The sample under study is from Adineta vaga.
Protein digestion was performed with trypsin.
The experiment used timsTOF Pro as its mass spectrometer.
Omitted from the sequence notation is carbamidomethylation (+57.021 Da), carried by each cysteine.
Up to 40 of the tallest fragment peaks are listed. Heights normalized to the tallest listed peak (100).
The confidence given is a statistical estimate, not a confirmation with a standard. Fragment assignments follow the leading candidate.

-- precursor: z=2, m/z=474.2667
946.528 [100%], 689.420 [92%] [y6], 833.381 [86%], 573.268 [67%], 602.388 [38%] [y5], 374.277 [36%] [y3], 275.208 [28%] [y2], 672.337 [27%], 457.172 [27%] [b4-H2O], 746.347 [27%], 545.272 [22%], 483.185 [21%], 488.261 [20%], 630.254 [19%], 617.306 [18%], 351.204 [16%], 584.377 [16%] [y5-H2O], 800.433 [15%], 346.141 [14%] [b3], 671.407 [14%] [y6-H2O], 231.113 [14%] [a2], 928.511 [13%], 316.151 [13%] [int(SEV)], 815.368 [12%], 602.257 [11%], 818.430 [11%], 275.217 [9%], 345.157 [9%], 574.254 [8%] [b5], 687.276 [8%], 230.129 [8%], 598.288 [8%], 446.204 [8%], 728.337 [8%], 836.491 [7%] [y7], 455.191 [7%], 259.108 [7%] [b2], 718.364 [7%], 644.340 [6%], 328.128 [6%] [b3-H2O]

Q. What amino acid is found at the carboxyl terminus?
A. K, that is, lysine.

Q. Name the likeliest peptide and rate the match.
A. [Gln->pyro-Glu]-QFSEVVKK
Confidence: 99%